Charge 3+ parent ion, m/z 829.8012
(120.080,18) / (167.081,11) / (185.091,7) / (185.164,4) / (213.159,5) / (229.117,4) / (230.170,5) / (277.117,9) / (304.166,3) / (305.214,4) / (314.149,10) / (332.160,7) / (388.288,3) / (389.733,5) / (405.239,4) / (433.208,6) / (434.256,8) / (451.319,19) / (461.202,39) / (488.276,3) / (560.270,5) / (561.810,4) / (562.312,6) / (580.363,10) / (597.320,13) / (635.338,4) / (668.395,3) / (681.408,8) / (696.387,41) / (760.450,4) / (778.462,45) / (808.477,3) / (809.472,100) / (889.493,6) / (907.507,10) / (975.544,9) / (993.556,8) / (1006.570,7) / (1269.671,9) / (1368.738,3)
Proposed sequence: [+304.2071]-EYVLPSFEVIVEPTEK[+304.2071], firm
Modified residues: a TMTpro tag on the N-terminus and a TMTpro tag on K16
Elemental formula: C104[13C]14H185N19[15N]4O34
Error: +0.5 ppm
Share of listed intensity explained: 91%
Bond coverage: 13 of 15
Precursor neutral mass: 2486.382 Da
Residues the ladder does not order: P5-S6, F7-E8
Interpreted peaks: imm. F at 120.080 | internal-PS-18 at 167.081 | internal-PS at 185.091 | internal-VL-28 at 185.164 | internal-VL at 213.159 | internal-EV at 229.117 | internal-FE at 277.117 | whole tag at 305.214 | internal-PSF-18 at 314.149 | internal-PSF at 332.160 | y4^2+ at 389.733 | b1 at 434.256 | y1 at 451.319 | internal-PSFE at 461.202 | internal-PSFEV at 560.270 | y2 at 580.363 | b2 at 597.320 | a3 at 668.395 | y3 at 681.408 | b3 at 696.387 | y4-18 at 760.450 | y4 at 778.462 | b4 at 809.472 | y5-18 at 889.493 | y5 at 907.507 | b6-18 at 975.544 | b6 at 993.556 | y6 at 1006.570 | b8 at 1269.671 | b9 at 1368.738

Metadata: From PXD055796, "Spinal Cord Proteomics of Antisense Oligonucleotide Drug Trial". This one is from Homo sapiens. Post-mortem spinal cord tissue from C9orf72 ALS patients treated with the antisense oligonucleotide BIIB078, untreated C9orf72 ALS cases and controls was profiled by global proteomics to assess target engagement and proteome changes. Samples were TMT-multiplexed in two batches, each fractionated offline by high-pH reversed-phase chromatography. Recorded for this sample: run type: fraction series; material: spinal cord tissue; extract: high-pH reversed-phase peptide fraction; fraction: 86. Enzyme used for proteolysis: trypsin. Instrument: Orbitrap Astral; fragmentation: HCD.